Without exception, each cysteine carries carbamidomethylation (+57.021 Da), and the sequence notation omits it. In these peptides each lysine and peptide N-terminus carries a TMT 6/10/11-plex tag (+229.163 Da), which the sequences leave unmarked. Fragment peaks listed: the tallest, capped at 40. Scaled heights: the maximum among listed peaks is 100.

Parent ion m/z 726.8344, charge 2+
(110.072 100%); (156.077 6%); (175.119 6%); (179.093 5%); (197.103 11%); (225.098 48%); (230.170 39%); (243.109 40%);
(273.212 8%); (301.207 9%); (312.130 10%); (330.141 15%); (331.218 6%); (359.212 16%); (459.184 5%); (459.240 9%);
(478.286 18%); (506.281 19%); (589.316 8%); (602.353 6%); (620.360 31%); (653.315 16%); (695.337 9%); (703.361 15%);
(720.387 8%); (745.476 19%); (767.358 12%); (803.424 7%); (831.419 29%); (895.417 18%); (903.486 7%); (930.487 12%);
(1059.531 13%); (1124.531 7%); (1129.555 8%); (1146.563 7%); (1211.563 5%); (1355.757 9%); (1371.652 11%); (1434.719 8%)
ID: EFM[Oxidation]NQVESHS, 99%
Bonds covered: 8 of 9; Measured neutral mass: 1451.654 Da; Stretches of unproven order: H9-S10
Explained peaks: y2 = 243.109 | y3 = 330.141 | y4 = 459.184 | b1 = 359.212 | b2 = 506.281 | b3 = 653.315 | b4 = 767.358 | b5 = 895.417 | y2-H2O = 225.098 | y3-H2O = 312.130 | b3-CH4SO = 589.316 | b4-CH4SO = 703.361 | b5-CH4SO = 831.419 | b6-CH4SO = 930.487 | b7-CH4SO = 1059.531 | b8-CH4SO = 1146.563 | a1 = 331.218 | a2 = 478.286 | imm. H = 110.072 | tag ion = 230.170

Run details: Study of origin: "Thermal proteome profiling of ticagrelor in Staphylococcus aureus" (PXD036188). Species of origin: Staphylococcus aureus. The peptides result from digestion with trypsin. These spectra were measured on Q Exactive.